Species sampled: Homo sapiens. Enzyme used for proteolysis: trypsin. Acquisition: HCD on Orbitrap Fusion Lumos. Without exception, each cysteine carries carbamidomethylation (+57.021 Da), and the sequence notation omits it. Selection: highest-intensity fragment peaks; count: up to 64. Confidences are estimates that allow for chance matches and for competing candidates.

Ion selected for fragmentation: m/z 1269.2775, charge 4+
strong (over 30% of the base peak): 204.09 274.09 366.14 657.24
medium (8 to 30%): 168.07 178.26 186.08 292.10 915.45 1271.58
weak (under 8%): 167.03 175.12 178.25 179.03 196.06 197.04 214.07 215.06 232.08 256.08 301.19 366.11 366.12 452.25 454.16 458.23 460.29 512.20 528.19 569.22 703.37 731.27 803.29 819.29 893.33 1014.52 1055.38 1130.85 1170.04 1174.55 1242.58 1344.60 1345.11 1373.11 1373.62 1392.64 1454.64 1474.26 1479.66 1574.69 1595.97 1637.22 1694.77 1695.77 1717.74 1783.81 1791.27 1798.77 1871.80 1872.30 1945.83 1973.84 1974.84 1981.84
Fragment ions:
* 175.12 = y1 +R
* 460.29 = y4 +TAI
* 703.37 = y6 +QD
* 915.45 = y8 +PD
* 458.23 = y8^2
* 1014.52 = y9 +V
* 1174.55 = y10 +C
* 1479.66 = y13 +SSM
* 168.07 = HexNAc-2H2O oxonium
* 186.08 = HexNAc-H2O oxonium
* 204.09 = HexNAc oxonium
* 274.09 = NeuAc-H2O oxonium
* 292.10 = NeuAc oxonium
* 366.14 = HexHexNAc oxonium
* 512.20 = HexHexNAcFuc oxonium
* 528.19 = Hex2HexNAc oxonium
* 657.24 = HexHexNAcNeuAc oxonium
* 1170.04 = Y0^2
* 1271.58 = Y1^2
* 1344.60 = Y1+Fuc^2
* 1373.11 = Y2^2
* 1345.11 = Y1+Fuc^2 isotope
* 1373.62 = Y2^2 isotope
Interpretation: GLTFQQNASSMCVPDQDTAIR with an N-glycan of about 2733 Da, composition not settled, taking the precursor as the M+2 isotope peak (high)